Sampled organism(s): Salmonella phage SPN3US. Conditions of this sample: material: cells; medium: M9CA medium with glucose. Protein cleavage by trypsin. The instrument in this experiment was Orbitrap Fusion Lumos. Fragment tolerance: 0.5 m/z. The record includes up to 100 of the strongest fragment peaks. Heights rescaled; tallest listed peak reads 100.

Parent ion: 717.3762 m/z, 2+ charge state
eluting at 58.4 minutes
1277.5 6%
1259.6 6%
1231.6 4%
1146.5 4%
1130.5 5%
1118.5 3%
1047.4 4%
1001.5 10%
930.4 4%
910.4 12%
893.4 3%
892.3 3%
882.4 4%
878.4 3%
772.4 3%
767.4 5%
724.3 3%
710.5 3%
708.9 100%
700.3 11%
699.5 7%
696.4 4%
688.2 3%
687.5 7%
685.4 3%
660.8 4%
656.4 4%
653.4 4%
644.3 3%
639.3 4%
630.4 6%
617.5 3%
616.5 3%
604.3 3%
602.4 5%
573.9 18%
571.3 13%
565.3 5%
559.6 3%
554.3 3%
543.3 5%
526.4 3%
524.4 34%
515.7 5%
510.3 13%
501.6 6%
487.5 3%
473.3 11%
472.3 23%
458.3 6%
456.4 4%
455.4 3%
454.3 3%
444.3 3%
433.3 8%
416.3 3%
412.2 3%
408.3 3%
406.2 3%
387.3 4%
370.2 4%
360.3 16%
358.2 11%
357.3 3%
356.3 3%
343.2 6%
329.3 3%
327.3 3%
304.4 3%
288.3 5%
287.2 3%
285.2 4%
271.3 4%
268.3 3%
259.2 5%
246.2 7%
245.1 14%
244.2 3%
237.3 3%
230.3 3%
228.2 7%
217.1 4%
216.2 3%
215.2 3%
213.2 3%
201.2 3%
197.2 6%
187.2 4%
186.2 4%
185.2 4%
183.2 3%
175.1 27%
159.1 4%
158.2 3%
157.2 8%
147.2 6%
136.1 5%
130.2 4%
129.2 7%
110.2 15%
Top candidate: RFEAYGWHVIR
Confidence: firm
Mods: none
Molecular formula: C68H96N20O15
Calculated mass: 1432.7364 Da
Share of listed intensity explained: 30%
Backbone bonds with an ion: 10 of 10
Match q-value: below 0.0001
Order taken from the database: none
Fragment assignments: y1 = 175.1, y2 = 288.3, y3 = 387.3, y4 = 524.4, y5 = 710.5, y6 = 767.4, y7 = 930.4, y8 = 1001.5, y9 = 1130.5, y10 = 1277.5, b3 = 433.3, b6 = 724.3, b7 = 910.4, b8 = 1047.4, b9 = 1146.5, b9^2 = 573.9, y1-H2O = 157.2, y3-NH3 = 370.2, b7-H2O = 892.3, a1 = 129.2, a7 = 882.4, imm H = 110.2, imm Y = 136.1, imm W = 159.1